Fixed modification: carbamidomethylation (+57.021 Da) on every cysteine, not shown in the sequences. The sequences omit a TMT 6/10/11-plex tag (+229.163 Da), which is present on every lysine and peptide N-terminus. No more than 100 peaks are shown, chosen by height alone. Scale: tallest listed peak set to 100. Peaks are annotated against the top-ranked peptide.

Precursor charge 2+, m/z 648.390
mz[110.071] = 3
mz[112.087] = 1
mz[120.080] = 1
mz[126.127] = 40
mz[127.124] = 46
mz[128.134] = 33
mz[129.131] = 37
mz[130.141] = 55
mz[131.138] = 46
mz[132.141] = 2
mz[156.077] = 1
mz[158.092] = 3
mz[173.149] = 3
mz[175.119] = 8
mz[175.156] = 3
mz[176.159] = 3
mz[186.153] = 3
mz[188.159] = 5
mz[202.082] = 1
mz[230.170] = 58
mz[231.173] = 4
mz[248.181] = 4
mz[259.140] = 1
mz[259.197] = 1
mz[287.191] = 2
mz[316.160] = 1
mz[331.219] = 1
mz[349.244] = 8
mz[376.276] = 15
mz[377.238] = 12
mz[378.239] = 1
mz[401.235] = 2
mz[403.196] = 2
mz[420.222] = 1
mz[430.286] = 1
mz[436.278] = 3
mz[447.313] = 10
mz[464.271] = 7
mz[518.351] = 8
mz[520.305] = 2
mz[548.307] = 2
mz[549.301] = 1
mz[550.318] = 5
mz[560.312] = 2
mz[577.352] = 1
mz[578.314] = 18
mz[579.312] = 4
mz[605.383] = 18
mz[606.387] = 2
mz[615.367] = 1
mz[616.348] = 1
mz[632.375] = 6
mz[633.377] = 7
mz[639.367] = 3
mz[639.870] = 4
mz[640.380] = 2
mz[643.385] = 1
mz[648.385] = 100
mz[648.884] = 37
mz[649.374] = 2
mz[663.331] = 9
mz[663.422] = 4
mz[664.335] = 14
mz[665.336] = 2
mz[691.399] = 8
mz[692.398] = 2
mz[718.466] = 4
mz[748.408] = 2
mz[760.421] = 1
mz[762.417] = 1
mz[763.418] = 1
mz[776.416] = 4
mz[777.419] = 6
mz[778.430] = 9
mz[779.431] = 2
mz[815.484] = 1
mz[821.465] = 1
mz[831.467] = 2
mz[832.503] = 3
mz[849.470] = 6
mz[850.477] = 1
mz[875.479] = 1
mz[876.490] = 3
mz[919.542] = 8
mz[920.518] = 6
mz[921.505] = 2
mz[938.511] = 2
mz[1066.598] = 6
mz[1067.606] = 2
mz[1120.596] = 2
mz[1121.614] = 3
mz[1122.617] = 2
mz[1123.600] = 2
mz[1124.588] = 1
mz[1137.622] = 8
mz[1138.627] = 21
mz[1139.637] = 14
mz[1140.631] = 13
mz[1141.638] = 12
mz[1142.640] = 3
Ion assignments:
376.276: y1+
447.313: y2+
518.351: y3+
605.383: y4+
718.466: y5+
832.503: y6+
919.542: y7+
377.238: b1+
464.271: b2+
578.314: b3+
691.399: b4+
778.430: b5+
849.470: b6+
430.286: y2-NH3+
815.484: y6-NH3+
760.421: b5-H2O+
349.244: a1+
436.278: a2+
550.318: a3+
120.080: imm(F)
230.170: cleaved tag
126.127: reporter ion
127.124: reporter ion
128.134: reporter ion
129.131: reporter ion
130.141: reporter ion
131.138: reporter ion
132.141: reporter ion isotope
231.173: cleaved tag isotope
378.239: b1+ isotope
579.312: b3+ isotope
606.387: y4+ isotope
692.398: b4+ isotope
779.431: b5+ isotope
850.477: b6+ isotope
Possible sequences:
1. FSNISAAK 99%
Mods: only the fixed ones | Formula: C53[13C]8H100N12[15N]2O16 | Monoisotopic mass: 1294.7651 Da | Measured neutral mass: 1294.765 Da

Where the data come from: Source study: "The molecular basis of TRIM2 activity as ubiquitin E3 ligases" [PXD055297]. The study's record names Homo sapiens and Mus musculus. Experimental condition: method: TMT isobaric labelling, high pH reversed-phase fractionation, nanoLC-MS/MS DDA; fraction: fraction 11. The protease here was trypsin. The technique used to fragment the peptides was HCD.